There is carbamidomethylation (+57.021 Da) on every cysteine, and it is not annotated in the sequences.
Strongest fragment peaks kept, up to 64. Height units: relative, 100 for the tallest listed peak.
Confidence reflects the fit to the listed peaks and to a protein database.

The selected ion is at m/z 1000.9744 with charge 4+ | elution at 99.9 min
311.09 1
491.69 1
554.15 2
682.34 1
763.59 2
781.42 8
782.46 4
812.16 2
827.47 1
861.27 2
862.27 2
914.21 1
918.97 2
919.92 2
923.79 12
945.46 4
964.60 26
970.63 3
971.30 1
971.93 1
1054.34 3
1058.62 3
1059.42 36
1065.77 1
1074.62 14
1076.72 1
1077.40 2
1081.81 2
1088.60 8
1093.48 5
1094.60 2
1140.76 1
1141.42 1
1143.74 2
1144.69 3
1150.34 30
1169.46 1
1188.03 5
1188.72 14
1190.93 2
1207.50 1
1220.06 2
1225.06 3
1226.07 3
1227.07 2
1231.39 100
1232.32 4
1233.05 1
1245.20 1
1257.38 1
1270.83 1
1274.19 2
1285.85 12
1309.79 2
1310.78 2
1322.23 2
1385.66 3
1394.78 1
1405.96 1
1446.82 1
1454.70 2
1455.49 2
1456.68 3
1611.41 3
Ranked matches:
1) HALSSWVPSQPAVNFVKPQIEDDAQSDARSWNEYE | 90%
Formula: C177H258N48O59; Theoretical neutral mass: 3999.8664 Da; Explained intensity: 46%; Bond coverage: 6 of 34; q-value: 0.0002; Species: Schizosaccharomyces pombe; Precursor neutral mass: 3999.868 Da
Identified fragments:
311.09 1 ?
491.69 1 ?
554.15 2 ?
682.34 1 ?
763.59 2 ?
781.42 8 b(7)+
782.46 4 b(7)+ iso1
812.16 2 ?
827.47 1 ?
861.27 2 ?
862.27 2 ?
914.21 1 ?
918.97 2 ?
919.92 2 ?
923.79 12 ?
945.46 4 ?
964.60 26 y(16)++ or b(18)-H2O++
970.63 3 ?
971.30 1 ?
971.93 1 ?
1054.34 3 y(8)+
1058.62 3 ?
1059.42 36 ?
1065.77 1 ?
1074.62 14 y(28)+++
1076.72 1 ?
1077.40 2 ?
1081.81 2 ?
1088.60 8 ?
1093.48 5 b(10)+
1094.60 2 b(10)+ iso1
1140.76 1 ?
1141.42 1 ?
1143.74 2 ?
1144.69 3 ?
1150.34 30 ?
1169.46 1 ?
1188.03 5 b(32)+++
1188.72 14 ?
1190.93 2 ?
1207.50 1 ?
1220.06 2 ?
1225.06 3 ?
1226.07 3 ?
1227.07 2 ?
1231.39 100 b(33)+++
1232.32 4 ?
1233.05 1 ?
1245.20 1 ?
1257.38 1 ?
1270.83 1 ?
1274.19 2 ?
1285.85 12 ?
1309.79 2 ?
1310.78 2 ?
1322.23 2 ?
1385.66 3 ?
1394.78 1 ?
1405.96 1 ?
1446.82 1 ?
1454.70 2 ?
1455.49 2 y(12)+
1456.68 3 b(14)-H2O+
1611.41 3 ?

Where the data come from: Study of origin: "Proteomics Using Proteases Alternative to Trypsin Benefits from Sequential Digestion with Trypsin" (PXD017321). Species: Schizosaccharomyces pombe OY26. Recorded for this sample: strain: oy26; material: whole cell lysate; extract: in-gel digest with GluC. The digestion used Glu-C. Instrument: LTQ Orbitrap Elite, CID. Low-resolution MS/MS; allow 0.5 m/z on fragment masses.